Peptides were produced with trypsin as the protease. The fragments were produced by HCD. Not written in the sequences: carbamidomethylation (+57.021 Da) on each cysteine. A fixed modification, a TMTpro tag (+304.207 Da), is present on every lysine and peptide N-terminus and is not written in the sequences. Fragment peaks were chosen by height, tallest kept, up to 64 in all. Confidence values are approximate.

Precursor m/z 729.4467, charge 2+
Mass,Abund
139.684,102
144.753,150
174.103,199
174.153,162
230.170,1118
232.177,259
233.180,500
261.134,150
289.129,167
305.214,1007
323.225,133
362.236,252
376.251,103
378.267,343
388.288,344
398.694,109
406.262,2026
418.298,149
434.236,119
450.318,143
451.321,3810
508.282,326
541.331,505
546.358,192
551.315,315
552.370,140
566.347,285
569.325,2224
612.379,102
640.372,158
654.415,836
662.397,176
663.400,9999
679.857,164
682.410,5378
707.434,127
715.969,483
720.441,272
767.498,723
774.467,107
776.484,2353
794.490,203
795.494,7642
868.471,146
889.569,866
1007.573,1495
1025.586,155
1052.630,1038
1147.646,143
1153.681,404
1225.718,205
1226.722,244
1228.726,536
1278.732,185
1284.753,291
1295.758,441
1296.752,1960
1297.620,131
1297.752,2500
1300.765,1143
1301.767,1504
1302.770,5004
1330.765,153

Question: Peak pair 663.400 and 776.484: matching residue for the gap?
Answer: The two peaks differ by 113.084; this matches leucine or isoleucine (L/I), residue mass 113.084.

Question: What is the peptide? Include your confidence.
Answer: TYLLPDK (prob. 0.99)

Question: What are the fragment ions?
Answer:
305.21,whole tag
378.27,a1
406.26,b1
451.32,y1
541.33,a2
551.32,b2-H2O
566.35,y2
569.33,b2
654.42,a3
663.40,y3
682.41,b3
720.44,precursor-H2O++
767.50,a4
776.48,y4
795.49,b4
889.57,y5
1007.57,b6
1052.63,y6